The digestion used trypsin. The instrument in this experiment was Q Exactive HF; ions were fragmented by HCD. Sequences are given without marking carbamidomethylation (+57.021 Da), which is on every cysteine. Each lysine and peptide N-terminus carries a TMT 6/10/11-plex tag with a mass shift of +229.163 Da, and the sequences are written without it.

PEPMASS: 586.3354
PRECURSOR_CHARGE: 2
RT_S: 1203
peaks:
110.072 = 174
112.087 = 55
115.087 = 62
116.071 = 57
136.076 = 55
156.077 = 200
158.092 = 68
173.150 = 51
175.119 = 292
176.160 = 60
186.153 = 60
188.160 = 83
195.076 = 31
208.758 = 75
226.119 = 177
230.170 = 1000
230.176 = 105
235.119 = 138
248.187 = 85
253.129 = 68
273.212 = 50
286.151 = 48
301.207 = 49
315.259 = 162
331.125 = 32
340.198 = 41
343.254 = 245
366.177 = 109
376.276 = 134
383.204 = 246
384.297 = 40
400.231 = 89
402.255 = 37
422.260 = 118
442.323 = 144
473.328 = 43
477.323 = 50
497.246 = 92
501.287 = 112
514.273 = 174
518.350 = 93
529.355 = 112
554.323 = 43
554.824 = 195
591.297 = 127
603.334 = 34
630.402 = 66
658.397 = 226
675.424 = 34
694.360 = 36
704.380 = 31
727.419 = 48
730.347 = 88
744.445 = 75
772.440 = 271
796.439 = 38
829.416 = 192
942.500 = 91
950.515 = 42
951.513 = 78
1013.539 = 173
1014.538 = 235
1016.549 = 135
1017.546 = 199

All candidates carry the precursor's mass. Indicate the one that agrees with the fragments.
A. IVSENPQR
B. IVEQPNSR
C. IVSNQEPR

A, that is, IVSENPQR. The b and y ions that match come to 10 for A, 5 for B and 6 for C.

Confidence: very strong, 99%
Peak assignments:
230.170  tag ion
175.119  y1
772.440  b5
383.204  y3-NH3
343.254  b1
658.397  b4
829.416  y7
514.273  y4
315.259  a1
442.323  b2
529.355  b3
497.246  y4-NH3
400.231  y3
730.347  y6
744.445  a5
158.092  y1-NH3
630.402  a4
112.087  immonium R-NH3
286.151  y2-NH3
331.125  int(SEN)